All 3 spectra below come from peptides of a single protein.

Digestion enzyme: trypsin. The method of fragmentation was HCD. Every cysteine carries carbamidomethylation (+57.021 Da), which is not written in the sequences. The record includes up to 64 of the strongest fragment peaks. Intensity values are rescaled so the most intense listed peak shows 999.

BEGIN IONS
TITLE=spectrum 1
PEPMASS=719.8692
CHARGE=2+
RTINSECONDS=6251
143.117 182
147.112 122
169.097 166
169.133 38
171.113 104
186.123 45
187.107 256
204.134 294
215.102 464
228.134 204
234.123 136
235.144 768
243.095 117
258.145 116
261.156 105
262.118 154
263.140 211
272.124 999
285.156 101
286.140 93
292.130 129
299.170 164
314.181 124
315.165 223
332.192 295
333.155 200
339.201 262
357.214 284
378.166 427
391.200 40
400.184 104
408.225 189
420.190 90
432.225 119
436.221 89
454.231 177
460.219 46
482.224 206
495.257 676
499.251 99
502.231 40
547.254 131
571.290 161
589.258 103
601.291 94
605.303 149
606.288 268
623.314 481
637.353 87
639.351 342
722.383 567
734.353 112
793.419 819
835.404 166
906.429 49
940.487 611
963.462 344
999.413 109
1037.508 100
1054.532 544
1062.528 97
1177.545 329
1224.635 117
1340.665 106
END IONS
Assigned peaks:
143.117  internal GL-CO
147.112  y1
171.113  internal GL
186.123  y2-H2O
187.107  a2
204.134  y2
215.102  b2
228.134  internal LN
234.123  internal NF-CO
262.118  internal NF
272.124  b3
285.156  internal GLN
286.140  internal DGL
292.130  internal QY
299.170  internal AVQ
314.181  y3-H2O
315.165  y3-NH3
332.192  y3
333.155  internal NFA
391.200  internal VQY
400.184  internal DGLN
420.190  internal QYQ
432.225  internal GLNF
482.224  b5-NH3
495.257  y4
499.251  b5
606.288  y5-NH3
623.314  y5
722.383  y6
793.419  y7
940.487  y8
1037.508  y9-NH3
1054.532  y9
1224.635  y11
Likeliest peptide: VDGLNFAVQYQGK (confident)

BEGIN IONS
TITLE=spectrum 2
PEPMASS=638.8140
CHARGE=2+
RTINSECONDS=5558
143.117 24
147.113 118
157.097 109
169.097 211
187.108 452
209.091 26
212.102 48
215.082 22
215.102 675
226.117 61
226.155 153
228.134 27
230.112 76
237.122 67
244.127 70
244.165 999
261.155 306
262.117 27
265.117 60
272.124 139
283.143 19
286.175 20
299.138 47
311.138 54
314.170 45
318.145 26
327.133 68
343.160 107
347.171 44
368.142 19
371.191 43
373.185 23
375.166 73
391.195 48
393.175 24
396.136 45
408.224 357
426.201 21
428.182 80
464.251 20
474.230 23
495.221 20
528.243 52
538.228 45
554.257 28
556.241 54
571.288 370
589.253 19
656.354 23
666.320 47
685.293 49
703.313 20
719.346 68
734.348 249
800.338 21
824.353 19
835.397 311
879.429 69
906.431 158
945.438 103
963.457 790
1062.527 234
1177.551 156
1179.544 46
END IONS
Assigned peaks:
147.113  y1
157.097  internal VG
187.108  a2
212.102  internal GAT-H2O
215.102  b2
228.134  internal VGA
230.112  internal GAT
237.122  internal TY-CO
244.127  y2-NH3
261.155  y2
262.117  internal FN
265.117  internal TY
272.124  internal DVG
283.143  internal YF-CO
286.175  a3
299.138  internal YY-CO
311.138  internal YF
314.170  b3
327.133  internal YY
343.160  internal DVGA
371.191  b4
391.195  y3-NH3
393.175  internal GATY
408.224  y3
428.182  internal TYY
554.257  y4-NH3
571.288  y4
734.348  y5
835.397  y6
906.431  y7
945.438  y8-H2O
963.457  y8
1062.527  y9
1177.551  y10
Likeliest peptide: VDVGATYYFNK (confident)

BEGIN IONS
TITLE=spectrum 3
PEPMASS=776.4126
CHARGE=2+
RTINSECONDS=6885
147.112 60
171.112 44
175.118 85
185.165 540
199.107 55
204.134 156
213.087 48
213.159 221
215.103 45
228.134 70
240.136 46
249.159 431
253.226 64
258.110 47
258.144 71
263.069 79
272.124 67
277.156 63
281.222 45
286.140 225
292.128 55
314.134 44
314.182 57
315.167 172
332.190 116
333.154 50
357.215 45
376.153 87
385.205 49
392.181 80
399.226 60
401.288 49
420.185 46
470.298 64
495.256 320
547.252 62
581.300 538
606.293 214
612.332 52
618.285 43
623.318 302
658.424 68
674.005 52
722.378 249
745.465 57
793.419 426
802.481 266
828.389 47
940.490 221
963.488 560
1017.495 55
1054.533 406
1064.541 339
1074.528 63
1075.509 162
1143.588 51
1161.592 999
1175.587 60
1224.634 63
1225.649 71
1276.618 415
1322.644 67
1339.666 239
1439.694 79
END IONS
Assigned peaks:
147.112  y1
185.165  a2
204.134  y2
213.159  b2
272.124  internal VDG
286.140  internal DGL
314.182  y3-H2O
315.167  y3-NH3
332.190  y3
333.154  internal NFA
357.215  a4
385.205  b4
420.185  internal QYQ
495.256  y4
606.293  y5-NH3
612.332  b6
623.318  y5
722.378  y6
793.419  y7
940.490  y8
1054.533  y9
1224.634  y11
1322.644  y12-NH3
1339.666  y12
Likeliest peptide: LVDGLNFAVQYQGK (confident)

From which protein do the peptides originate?
Outer membrane porin C (ompC, Q8XE41, Escherichia coli).

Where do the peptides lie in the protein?
LVDGLNFAVQYQGK (160-173), VDGLNFAVQYQGK (161-173), VDVGATYYFNK (319-329).

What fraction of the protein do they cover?
7% coverage, from 25 of 367 residues.